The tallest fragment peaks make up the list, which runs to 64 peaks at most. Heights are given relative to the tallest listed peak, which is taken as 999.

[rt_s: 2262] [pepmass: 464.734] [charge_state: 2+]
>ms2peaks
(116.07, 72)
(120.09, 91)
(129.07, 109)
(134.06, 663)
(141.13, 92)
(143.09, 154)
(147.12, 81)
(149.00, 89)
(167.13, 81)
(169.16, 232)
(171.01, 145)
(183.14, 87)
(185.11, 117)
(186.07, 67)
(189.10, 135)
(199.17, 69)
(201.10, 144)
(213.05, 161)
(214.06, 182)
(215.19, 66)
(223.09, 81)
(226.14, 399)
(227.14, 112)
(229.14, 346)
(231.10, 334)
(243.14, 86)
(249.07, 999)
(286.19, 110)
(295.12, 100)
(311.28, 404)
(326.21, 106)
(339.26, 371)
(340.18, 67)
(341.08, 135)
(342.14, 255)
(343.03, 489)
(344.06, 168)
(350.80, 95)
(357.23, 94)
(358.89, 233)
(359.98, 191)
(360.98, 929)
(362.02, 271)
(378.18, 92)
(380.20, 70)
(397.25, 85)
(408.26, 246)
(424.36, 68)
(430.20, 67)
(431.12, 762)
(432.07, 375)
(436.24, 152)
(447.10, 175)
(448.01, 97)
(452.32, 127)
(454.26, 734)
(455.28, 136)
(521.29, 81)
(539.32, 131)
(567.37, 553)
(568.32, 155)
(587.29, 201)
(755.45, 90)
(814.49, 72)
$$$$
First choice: IDIPAGIDD, 99%
Bonds covered: 5 of 8
Assigned peaks: y1 +D at 134.06 | y2 +D at 249.07 | y6 at 587.29 | b2 +ID at 229.14 | b3 +I at 342.14 | b6 +PAG at 567.37 | y1-H2O at 116.07 | y2-H2O at 231.10 | a2 at 201.10 | b6 isotope at 568.32

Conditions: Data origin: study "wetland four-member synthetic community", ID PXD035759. Sample conditions: organism: Ruminiclostridium cellulolyticum + Desulfovibrio vulgaris + Methanospirillum hungatei + Methanosaeta concilii; strain: H10 + Hildenborough + JF-1 + GP6; material: cells (quad-culture cell pellet); medium: modified VM medium with 10 g/L cellulose. Enzyme used for proteolysis: trypsin. For these measurements the instrument was LTQ Orbitrap Elite and fragmentation was done by HCD. Expect fragment mass errors of up to 0.5 m/z.